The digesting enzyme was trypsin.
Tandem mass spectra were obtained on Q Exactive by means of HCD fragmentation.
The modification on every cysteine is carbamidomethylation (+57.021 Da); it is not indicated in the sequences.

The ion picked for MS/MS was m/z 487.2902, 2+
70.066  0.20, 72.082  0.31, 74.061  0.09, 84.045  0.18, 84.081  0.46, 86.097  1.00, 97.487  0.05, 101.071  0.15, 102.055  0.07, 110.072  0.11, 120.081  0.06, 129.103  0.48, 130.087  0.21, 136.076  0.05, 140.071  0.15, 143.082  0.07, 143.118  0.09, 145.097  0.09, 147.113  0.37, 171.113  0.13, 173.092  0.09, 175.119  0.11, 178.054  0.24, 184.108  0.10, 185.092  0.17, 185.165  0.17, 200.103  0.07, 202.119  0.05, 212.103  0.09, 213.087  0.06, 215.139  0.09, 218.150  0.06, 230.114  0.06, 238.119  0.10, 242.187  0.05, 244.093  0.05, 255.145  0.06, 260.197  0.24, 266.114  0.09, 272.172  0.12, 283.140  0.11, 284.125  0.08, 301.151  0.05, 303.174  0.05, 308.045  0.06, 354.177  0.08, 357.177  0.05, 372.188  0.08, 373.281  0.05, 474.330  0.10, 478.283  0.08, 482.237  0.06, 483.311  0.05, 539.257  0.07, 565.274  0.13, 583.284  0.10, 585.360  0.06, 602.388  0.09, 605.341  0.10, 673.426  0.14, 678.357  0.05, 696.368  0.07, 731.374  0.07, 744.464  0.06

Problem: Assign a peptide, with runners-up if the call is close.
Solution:
  QTAAQTILK | 0.99

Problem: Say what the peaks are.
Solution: 74.061: T immonium | 84.045: Q-NH3 immonium | 84.081: K-NH3 immonium | 86.097: L/I immonium | 101.071: a1 | 129.103: y1-H2O | 130.087: y1-NH3 | 143.082: int AA | 145.097: int TA-CO | 147.113: y1 | 173.092: int TA | 200.103: int AQ | 202.119: a2 | 212.103: b2-H2O | 213.087: b2-NH3 | 215.139: int TI | 230.114: b2 | 242.187: y2-H2O | 260.197: y2 | 283.140: b3-H2O | 284.125: b3-NH3 | 301.151: b3 | 354.177: b4-H2O | 372.188: b4 | 373.281: y3 | 474.330: y4 | 478.283: precursor-H2O++ | 482.237: b5-H2O | 583.284: b6-H2O | 585.360: y5-NH3 | 602.388: y5 | 673.426: y6 | 696.368: b7-H2O | 744.464: y7